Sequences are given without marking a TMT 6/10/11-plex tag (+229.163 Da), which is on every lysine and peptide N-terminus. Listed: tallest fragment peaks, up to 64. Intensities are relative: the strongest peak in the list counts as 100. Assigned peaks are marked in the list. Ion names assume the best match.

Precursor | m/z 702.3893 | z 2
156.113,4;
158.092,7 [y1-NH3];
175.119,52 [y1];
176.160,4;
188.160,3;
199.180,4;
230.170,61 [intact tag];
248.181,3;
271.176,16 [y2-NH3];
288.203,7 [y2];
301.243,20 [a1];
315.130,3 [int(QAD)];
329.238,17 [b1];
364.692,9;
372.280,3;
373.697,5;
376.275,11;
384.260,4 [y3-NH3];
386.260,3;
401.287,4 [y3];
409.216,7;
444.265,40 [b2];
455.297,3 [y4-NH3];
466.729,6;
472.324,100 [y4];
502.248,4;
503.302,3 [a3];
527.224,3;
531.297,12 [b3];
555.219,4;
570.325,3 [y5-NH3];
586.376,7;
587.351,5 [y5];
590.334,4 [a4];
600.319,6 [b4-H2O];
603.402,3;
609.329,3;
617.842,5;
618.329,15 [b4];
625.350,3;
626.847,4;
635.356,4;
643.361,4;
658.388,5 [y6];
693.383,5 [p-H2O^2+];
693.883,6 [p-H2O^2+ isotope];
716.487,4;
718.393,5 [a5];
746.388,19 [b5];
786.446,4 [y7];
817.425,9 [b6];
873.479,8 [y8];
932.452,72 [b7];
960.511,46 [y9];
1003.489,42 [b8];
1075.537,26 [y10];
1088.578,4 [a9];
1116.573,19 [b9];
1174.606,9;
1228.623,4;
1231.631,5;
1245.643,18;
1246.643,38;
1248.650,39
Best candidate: VDSSQADALIR
Posterior probability: 99%
Modified residues: only the fixed ones
Chemical formula: C56[13C]4H103N16[15N]O21
Error: +1.5 ppm
Intensity explained: 74%
Bonds covered: 10 of 10
Neutral mass: 1402.764 Da

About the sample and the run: The sample was taken from Drosophila melanogaster. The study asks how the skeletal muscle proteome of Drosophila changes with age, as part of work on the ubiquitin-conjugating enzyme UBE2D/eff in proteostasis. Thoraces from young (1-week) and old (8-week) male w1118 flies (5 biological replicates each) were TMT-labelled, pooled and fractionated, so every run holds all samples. Experimental condition: run type: fraction series; strain: w1118; material: thorax (skeletal muscle), male; mixed conditions: age 1 week and 8 weeks; fraction: 9. Protein cleavage by trypsin. Acquisition: HCD on Orbitrap Fusion.